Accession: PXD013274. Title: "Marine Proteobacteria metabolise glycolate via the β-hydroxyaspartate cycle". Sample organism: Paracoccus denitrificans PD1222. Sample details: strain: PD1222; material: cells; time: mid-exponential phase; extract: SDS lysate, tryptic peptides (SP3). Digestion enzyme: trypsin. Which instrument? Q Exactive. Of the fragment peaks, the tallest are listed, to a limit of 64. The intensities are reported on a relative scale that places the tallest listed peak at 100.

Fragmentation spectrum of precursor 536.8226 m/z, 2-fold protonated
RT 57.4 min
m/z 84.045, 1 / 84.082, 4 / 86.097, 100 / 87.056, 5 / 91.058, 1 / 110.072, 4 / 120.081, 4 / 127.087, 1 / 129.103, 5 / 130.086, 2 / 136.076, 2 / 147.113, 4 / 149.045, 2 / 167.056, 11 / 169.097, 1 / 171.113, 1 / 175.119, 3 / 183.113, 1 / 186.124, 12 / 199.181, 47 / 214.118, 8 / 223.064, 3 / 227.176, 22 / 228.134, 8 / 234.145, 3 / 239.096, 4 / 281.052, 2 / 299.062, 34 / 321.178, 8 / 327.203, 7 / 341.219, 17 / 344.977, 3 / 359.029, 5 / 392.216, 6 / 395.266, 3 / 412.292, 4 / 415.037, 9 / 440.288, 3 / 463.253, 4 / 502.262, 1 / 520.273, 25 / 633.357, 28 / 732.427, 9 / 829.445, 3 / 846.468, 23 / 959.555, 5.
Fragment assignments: 147.113 (y(1)+ +K); 234.145 (y(2)+ +S); 321.178 (y(3)+ +S); 392.216 (y(4)+ +A); 463.253 (y(5)+ +A); 520.273 (y(6)+ +G); 633.357 (y(7)+ +L); 732.427 (y(8)+ +V); 846.468 (y(9)+ +N); 959.555 (y(10)+ +L); 227.176 (b(2)+ +IL); 341.219 (b(3)+ +N); 440.288 (b(4)+ +V); 129.103 (y(1)-H2O+); 130.086 (y(1)-NH3+); 502.262 (y(6)-H2O+); 829.445 (y(9)-NH3+); 199.181 (a(2)+); 412.292 (a(4)+); 171.113 (internal-LG); 186.124 (internal-NV-CO); 214.118 (internal-NV); 228.134 (internal-LN); 327.203 (internal-LNV); 84.082 (K-NH3 immonium); 86.097 (L/I immonium); 87.056 (N immonium)
What it could be:
- ILNVLGAASSK (prob. 99%)
Molecular formula: C47H85N13O15; Theoretical neutral mass: 1071.6288 Da; Matched intensity: 80%; Bonds covered: 10 of 10; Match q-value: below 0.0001; Protein match: DNA topoisomerase 4 subunit B (parE, A1B339); Protein's organism: Paracoccus denitrificans; Neutral mass: 1071.631 Da; Residues whose order the peaks leave open: none